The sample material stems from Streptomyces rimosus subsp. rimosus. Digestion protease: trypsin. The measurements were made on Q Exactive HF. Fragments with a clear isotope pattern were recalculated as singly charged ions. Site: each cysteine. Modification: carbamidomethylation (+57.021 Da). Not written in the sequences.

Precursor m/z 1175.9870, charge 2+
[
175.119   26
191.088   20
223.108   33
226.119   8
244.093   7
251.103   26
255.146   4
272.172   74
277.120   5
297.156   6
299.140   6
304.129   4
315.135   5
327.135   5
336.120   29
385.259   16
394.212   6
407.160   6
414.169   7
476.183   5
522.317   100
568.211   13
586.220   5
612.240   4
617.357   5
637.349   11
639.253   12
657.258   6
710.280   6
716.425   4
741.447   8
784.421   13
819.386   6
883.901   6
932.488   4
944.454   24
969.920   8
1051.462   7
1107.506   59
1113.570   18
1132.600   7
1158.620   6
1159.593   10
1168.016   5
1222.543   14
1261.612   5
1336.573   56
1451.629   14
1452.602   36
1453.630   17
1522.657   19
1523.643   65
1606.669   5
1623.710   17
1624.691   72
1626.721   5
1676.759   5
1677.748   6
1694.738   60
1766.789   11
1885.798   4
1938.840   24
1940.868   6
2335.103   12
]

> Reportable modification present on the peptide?
No, nothing to report.

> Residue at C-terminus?
Arginine, written R.

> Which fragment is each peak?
{"y_1": 175.119, "a_2": 223.108, "int(GDA)": 244.093, "b_2": 251.103, "y_2-NH3": 255.146, "y_2": 272.172, "int(YY-CO)": 299.140, "int(GDAA)": 315.135, "int(YY)": 327.135, "int(YGD)": 336.120, "y_3": 385.259, "int(YGDA)": 407.160, "b_3": 414.169, "y_4": 522.317, "b_5-H2O": 568.211, "b_5": 586.220, "y_5": 637.349, "b_6-H2O": 639.253, "b_6": 657.258, "b_7-H2O": 710.280, "y_6": 784.421, "y_7": 944.454, "y_8": 1107.506, "y_9": 1222.543, "y_10": 1336.573, "y_11": 1451.629, "y_12": 1522.657, "y_13-NH3": 1606.669, "y_13": 1623.710, "y_14-H2O": 1676.759, "y_14": 1694.738}

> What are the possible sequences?
SYYGDAATADNDYCFDHLPR
How sure: confident, 99%

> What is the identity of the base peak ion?
Ion: y_4. m/z: 522.317. Corresponds to the last 4 residues (HLPR), charge 1+.